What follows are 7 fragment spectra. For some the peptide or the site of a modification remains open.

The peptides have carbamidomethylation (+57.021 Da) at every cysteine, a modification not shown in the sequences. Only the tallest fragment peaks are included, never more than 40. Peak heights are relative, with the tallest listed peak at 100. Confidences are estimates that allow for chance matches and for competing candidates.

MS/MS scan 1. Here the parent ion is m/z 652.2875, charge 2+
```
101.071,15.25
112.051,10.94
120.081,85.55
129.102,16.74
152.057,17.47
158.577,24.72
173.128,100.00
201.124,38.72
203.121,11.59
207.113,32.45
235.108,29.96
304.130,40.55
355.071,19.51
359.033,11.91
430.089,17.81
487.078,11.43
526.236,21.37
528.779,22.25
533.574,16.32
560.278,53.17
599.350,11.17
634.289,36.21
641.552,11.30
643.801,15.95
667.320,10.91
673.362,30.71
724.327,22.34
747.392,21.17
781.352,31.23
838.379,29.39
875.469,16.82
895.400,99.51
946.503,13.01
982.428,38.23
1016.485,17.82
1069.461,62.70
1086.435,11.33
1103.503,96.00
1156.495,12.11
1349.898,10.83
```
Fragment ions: 667.32: y7, 724.33: y8, 781.35: y9, 838.38: y10, 895.40: y11, 982.43: y12, 1069.46: y13, 1156.50: y14, 235.11: b2, 526.24: y13-18^2, 304.13: b3-18, 207.11: a2, 120.08: F immonium
Likeliest peptide: FSSSGGGGGGGRFSS (near certain, 99%)
Calculated monoisotopic mass: 1302.5589 Da | Error: +1.2 ppm | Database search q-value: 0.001 | Neutral mass: 1302.560 Da | Termini: one end was not made by the enzyme

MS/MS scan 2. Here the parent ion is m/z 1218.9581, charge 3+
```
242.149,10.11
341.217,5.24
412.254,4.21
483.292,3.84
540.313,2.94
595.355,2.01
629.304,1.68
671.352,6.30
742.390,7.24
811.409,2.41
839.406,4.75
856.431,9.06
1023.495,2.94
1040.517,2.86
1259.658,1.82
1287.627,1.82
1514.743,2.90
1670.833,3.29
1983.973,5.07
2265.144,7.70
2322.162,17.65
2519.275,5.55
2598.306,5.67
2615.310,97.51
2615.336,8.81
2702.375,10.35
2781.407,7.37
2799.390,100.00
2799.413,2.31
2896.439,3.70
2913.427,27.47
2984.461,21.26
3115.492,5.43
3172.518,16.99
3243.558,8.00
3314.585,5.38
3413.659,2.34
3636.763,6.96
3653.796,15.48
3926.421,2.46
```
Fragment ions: 1287.63: y10, 1514.74: y12, 1670.83: y14, 1983.97: y17, 2265.14: y20, 2322.16: y21, 1259.66: y23^2, 2615.34: y24, 2702.38: y25, 2799.41: y26, 3243.56: y31, 242.15: b2, 341.22: b3, 412.25: b4, 483.29: b5, 540.31: b6, 671.35: b7, 742.39: b8, 856.43: b9, 1040.52: b11, 2598.31: y24-17, 2781.41: y26-18, 2896.44: y27-17, 839.41: b9-17, 1023.50: b11-17
Likeliest peptide: LQVAAGMANPSPPVGPALGQQGVNIMEFCK[Trimethyl]AFNAK (likely, 70%); else LQVAAGMANPSPPVGPALGQQGVNIMEFCKAFNAK[Trimethyl] (long shot, 5%)
The fragments leave the site open.
Neutral mass: 3653.852 Da

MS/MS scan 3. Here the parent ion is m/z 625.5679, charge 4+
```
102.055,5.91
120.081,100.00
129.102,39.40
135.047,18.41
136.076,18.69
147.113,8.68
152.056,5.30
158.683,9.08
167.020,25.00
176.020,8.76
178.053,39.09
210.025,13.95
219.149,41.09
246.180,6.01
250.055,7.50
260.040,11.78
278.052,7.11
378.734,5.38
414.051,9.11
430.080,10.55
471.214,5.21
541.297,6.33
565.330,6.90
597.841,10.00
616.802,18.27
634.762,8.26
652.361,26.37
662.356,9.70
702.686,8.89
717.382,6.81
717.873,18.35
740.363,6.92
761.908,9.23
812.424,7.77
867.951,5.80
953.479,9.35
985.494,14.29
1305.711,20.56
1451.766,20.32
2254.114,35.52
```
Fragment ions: 147.11: y1, 246.18: y2, 565.33: y5, 652.36: y6, 953.48: y9, 541.30: y10^2, 597.84: y11^2, 662.36: y12^2, 1451.77: y13, 761.91: y14^2, 812.42: y15^2, 702.69: y21^3, 2254.11: b22, 129.10: y1-18, 1305.71: y12-18, 717.38: y13-18^2, 717.87: y13-17^2, 219.15: a2, 102.06: E immonium, 120.08: F immonium, 136.08: Y immonium
Likeliest peptide: FVFHGGSGSTAQEIKDSVSYGVVK (near certain, 99%)
Calculated monoisotopic mass: 2498.2442 Da | Error: -0.7 ppm | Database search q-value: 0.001 | Neutral mass: 2498.242 Da | Termini: one end was not made by the enzyme

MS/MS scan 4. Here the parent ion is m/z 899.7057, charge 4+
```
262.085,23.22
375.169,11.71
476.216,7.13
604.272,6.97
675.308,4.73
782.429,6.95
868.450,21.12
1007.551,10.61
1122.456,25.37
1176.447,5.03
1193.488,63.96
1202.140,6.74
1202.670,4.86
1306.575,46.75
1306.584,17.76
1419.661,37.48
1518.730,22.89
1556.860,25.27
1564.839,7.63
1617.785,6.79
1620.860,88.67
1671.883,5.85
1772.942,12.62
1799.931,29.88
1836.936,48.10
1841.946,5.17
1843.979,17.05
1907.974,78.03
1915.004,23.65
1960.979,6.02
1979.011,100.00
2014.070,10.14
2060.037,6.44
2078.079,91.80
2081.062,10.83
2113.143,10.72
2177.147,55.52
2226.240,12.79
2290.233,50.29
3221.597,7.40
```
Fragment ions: 782.43: y13^2, 1620.86: y14, 868.45: y15^2, 1836.94: y16, 1907.97: y17, 1979.01: y18, 2078.08: y19, 2177.15: y20, 2290.23: y21, 1122.46: b11, 1193.49: b12, 1306.58: b13, 1419.66: b14, 1518.73: b15, 1617.79: b16, 1556.86: y14-64, 1671.88: y15-64, 1772.94: y16-64, 1843.98: y17-64, 1915.00: y18-64, 2014.07: y19-64, 2113.14: y20-64, 2226.24: y21-64
Likeliest peptide: NMITGAAQM[Dioxidation]DGAILVVAATDGPM[Oxidation]PQTREHILLGR (long shot, 20%); else NM[Dioxidation]ITGAAQMDGAILVVAATDGPM[Oxidation]PQTREHILLGR (long shot, 15%)
The fragments leave the site open.
Neutral mass: 3594.794 Da

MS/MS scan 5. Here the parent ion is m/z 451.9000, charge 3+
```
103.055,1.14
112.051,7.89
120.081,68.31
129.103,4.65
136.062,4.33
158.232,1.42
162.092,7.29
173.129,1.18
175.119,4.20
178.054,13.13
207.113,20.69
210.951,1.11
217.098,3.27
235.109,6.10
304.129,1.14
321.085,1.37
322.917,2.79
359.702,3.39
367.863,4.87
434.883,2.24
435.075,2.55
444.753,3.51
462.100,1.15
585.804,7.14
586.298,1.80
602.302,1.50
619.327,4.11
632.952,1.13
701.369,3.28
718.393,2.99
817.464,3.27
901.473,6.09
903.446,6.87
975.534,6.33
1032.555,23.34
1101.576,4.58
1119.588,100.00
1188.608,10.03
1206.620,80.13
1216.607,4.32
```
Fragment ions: 175.12: y1, 619.33: y6, 718.39: y7, 359.70: y7^2, 817.46: y8, 444.75: y9^2, 975.53: y10, 1032.56: y11, 1119.59: y12, 1206.62: y13, 235.11: b2, 602.30: y6-17, 701.37: y7-17, 1101.58: y12-18, 1188.61: y13-18, 217.10: b2-18, 304.13: b3-18, 207.11: a2, 120.08: F immonium
Likeliest peptide: FSSGSAVVSGGSRR (near certain, 99%)
Calculated monoisotopic mass: 1352.6797 Da | Error: -1.1 ppm | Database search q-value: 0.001 | Neutral mass: 1352.678 Da | Termini: one end was not made by the enzyme

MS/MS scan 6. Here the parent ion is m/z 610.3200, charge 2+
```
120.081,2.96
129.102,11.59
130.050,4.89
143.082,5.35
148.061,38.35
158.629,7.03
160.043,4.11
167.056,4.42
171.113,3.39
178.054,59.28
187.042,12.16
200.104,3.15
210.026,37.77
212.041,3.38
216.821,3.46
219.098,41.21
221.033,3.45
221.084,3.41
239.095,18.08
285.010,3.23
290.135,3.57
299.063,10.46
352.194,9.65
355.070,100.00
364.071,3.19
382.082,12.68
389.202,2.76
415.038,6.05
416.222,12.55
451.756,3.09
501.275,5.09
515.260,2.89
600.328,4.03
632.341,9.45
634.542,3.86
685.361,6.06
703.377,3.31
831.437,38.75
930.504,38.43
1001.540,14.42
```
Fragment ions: 148.06: y1, 219.10: y2, 290.14: y3, 389.20: y4, 632.34: b6, 703.38: b7, 352.19: b7^2, 831.44: b8, 416.22: b8^2, 930.50: b9, 1001.54: b10, 501.28: b10^2, 130.05: y1-18, 685.36: b7-18, 143.08: AA internal, 171.11: VA internal, 200.10: AQ internal, 515.26: PFAAQ internal, 120.08: F immonium
Likeliest peptide: KSTPFAAQVAAE (near certain, 99%)
Calculated monoisotopic mass: 1218.6245 Da | Error: +0.8 ppm | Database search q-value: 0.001 | Neutral mass: 1218.625 Da | Termini: one end was not made by the enzyme

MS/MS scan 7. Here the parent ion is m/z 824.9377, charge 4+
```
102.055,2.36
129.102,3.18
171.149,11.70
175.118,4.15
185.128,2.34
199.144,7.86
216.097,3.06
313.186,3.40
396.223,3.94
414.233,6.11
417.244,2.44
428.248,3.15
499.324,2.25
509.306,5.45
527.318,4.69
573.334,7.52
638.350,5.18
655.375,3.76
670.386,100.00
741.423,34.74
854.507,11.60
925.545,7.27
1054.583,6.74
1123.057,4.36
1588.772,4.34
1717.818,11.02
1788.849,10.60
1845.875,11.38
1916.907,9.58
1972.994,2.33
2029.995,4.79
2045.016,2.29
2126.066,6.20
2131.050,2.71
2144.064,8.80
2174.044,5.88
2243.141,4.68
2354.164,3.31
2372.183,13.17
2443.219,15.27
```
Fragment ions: 175.12: y1, 417.24: y3, 573.33: y5, 670.39: y6, 741.42: y7, 854.51: y8, 925.55: y9, 1054.58: y10, 199.14: b2, 313.19: b3, 414.23: b4, 527.32: b5, 655.38: b7, 2144.06: b22, 2243.14: b23, 2372.18: b24, 2443.22: b25, 396.22: b4-18, 509.31: b5-18, 638.35: b7-17, 2126.07: b22-18, 2354.16: b24-18, 171.15: a2, 499.32: a5, 185.13: AI internal, 216.10: NT internal, 428.25: VNTL internal, 102.06: E immonium
Likeliest peptide: VVNTLGAPID[Dehydrated]GKGPLDHDGFSAVEAIAPGVIER (long shot, 10%); else VVNTLGAPIDGKGPLD[Dehydrated]HDGFSAVEAIAPGVIER (long shot, 10%); else VVNTLGAPIDGKGPLDHD[Dehydrated]GFSAVEAIAPGVIER (long shot, 10%)
The fragments leave the site open.
Neutral mass: 3295.722 Da

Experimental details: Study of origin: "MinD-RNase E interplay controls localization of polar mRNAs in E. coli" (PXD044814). The sample under study is from Escherichia coli. Minicells purified and lysed; anti-GFP pull-down of MS2-GFP-bound mRNA-protein complexes; on-bead trypsin digestion, C18 stage tips; nano-UPLC (Easy-nLC1000) 240-min gradient on Q Exactive Plus, HCD; MaxQuant/Perseus analysis. Digestion was done with trypsin. The peptides were measured on Q Exactive Plus. Fragments with a clear isotope pattern were recalculated as singly charged ions.